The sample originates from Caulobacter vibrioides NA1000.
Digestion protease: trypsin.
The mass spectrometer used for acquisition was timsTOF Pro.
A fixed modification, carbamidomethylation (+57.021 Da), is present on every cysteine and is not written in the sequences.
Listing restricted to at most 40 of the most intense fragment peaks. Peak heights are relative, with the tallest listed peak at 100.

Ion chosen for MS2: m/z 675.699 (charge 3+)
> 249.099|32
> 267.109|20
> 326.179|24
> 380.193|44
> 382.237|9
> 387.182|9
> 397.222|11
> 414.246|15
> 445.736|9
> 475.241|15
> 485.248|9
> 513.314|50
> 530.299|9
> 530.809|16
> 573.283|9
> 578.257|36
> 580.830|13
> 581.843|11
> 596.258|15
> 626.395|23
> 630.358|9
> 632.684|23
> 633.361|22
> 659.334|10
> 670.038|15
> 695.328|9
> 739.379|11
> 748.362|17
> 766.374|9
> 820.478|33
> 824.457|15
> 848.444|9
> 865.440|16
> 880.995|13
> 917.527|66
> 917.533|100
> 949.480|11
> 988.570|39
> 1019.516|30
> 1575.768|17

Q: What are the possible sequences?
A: EHLTDVAVTAAPGHLVAPAR, probability 99%

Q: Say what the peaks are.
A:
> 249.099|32 [b2-H2O]
> 267.109|20 [b2]
> 326.179|24 [y3-NH3]
> 380.193|44 [b3]
> 382.237|9 [y7²⁺]
> 387.182|9 [?]
> 397.222|11 [y4-NH3]
> 414.246|15 [y4]
> 445.736|9 [?]
> 475.241|15 [?]
> 485.248|9 [?]
> 513.314|50 [y5]
> 530.299|9 [y11²⁺]
> 530.809|16 [?]
> 573.283|9 [?]
> 578.257|36 [b5-H2O]
> 580.830|13 [y12²⁺]
> 581.843|11 [?]
> 596.258|15 [b5]
> 626.395|23 [y6]
> 630.358|9 [y13²⁺]
> 632.684|23 [y19³⁺]
> 633.361|22 [?]
> 659.334|10 [?]
> 670.038|15 [?]
> 695.328|9 [b6]
> 739.379|11 [?]
> 748.362|17 [b7-H2O]
> 766.374|9 [b7]
> 820.478|33 [y8]
> 824.457|15 [?]
> 848.444|9 [?]
> 865.440|16 [b8]
> 880.995|13 [?]
> 917.527|66 [?]
> 917.533|100 [y9]
> 949.480|11 [?]
> 988.570|39 [y10]
> 1019.516|30 [b10-H2O]
> 1575.768|17 [?]